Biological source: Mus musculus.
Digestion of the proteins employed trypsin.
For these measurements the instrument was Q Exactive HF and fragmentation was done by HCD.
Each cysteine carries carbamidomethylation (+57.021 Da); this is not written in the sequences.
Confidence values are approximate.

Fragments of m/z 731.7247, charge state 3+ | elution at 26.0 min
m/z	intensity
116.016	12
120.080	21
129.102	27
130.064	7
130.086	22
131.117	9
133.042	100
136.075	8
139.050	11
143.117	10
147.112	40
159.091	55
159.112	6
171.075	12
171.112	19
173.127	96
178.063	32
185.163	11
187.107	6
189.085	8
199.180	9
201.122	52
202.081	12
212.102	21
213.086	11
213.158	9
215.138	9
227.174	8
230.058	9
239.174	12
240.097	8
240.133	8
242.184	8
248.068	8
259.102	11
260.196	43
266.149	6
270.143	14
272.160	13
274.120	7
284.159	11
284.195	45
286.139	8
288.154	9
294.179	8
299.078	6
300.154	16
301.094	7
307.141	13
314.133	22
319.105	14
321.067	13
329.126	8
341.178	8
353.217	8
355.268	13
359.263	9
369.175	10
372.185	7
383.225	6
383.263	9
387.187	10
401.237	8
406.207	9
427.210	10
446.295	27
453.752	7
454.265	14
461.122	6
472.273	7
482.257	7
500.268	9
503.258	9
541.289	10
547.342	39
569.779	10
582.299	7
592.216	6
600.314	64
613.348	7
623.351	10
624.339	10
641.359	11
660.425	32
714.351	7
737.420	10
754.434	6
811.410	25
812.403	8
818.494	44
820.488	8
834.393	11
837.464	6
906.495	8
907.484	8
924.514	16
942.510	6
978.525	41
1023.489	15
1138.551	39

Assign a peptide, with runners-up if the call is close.
LGLVNSGLTSICCSALTSVLK
P(correct): 0.99

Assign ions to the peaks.
129.102 y1-H2O
130.086 y1-NH3
133.042 immonium C(cam)
143.117 a2
147.112 y1
171.112 b2
215.138 y4-NH3++
242.184 y2-H2O
259.102 internal NSG
260.196 y2
270.143 internal TSV-H2O
272.160 internal GLT
284.195 b3
288.154 internal TSV
301.094 internal CSA-H2O
319.105 internal CSA
355.268 a4
359.263 y3
372.185 internal NSGL
383.263 b4
401.237 y8-NH3++
446.295 y4
547.342 y5
569.779 y10++
623.351 b7-H2O
641.359 b7
660.425 y6
737.420 b8-NH3
754.434 b8
818.494 y8
924.514 b10-H2O
978.525 y9
1138.551 y10

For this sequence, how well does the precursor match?
Theoretical m/z = 731.7254, thus error = -1.0 ppm.

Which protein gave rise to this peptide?
NACHT, LRR and PYD domains-containing protein 3 (Nlrp3, Q8R4B8), residues 886 to 906.

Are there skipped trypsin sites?
No missed sites.